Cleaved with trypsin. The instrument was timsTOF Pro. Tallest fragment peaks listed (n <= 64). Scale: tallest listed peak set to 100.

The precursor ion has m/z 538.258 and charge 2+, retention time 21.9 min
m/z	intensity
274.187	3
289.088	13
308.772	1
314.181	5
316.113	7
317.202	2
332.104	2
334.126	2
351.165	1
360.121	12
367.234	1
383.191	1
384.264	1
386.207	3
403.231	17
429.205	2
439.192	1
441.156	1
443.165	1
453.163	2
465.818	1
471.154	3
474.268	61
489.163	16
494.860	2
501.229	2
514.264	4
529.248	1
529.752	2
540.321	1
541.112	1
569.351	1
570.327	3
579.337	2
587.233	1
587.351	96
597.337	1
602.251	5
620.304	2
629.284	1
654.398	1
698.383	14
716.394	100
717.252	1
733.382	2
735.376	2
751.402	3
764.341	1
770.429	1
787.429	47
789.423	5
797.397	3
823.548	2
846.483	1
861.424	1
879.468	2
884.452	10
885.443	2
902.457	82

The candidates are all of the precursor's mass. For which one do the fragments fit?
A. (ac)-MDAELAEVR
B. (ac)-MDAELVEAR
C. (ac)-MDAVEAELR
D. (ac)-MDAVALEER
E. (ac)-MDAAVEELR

Answer A: (ac)-MDAELAEVR. b and y ions matched to peaks: 11 for A, 9 for B, 5 for C, 5 for D and 5 for E.

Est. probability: 99%
Annotated peaks: y2 (274.187), y3 (403.231), y4 (474.268), y5 (587.351), y6 (716.394), y7 (787.429), y8 (902.457), b2 (289.088), b3 (360.121), b4 (489.163), b5 (602.251), y3-NH3 (386.207), y5-NH3 (570.327), y6-H2O (698.383), y8-H2O (884.452), y8-NH3 (885.443), b4-H2O (471.154), prec-H2O(2+) (529.248), prec-NH3(2+) (529.752), internal DAE (316.113)